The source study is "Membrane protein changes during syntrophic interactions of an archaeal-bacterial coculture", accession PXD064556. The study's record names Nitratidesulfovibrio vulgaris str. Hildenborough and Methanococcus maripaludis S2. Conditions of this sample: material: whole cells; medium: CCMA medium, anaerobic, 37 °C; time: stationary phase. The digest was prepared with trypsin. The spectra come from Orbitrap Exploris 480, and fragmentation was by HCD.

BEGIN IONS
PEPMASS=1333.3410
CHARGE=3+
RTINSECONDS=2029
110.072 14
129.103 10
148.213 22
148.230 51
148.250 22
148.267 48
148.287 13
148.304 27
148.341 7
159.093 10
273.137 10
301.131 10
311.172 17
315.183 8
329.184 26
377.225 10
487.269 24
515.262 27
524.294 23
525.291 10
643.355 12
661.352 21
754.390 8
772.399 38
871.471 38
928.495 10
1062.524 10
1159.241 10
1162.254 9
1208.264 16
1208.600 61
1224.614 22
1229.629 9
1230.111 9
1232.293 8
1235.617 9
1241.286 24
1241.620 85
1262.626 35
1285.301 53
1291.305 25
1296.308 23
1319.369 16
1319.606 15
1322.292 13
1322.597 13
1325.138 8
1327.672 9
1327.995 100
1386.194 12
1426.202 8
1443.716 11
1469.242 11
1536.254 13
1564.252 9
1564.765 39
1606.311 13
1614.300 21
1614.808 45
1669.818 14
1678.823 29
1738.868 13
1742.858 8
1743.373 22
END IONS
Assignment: ITNWKEVGGKDEAIVVISRDTSSGTYESWQHFVMK (90%)
Modifications: none
Elemental formula: C178H273N47O56S
Matched intensity: 24%
Cleavages seen: 10 of 34
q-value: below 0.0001
Protein match: Phosphate-binding protein (pstS, Q728X5)
Location: 133-167
Protein's organism: Nitratidesulfovibrio vulgaris
Stretches of unproven order: I1-N3, G9-E27, S28-Q30, V33-K35
Explained peaks: H immonium (110.072); y1-18 (129.103); W immonium (159.093); b3-18 (311.172); b3 (329.184); y3 (377.225); a4 (487.269); b4 (515.262); y4 (524.294); b5 (643.355); y5 (661.352); b6-18 (754.390); b6 (772.399); b7 (871.471); b8 (928.495); y8 (1062.524); p-17(3+) (1327.672); y28(2+) (1564.252); y30-17(2+) (1669.818)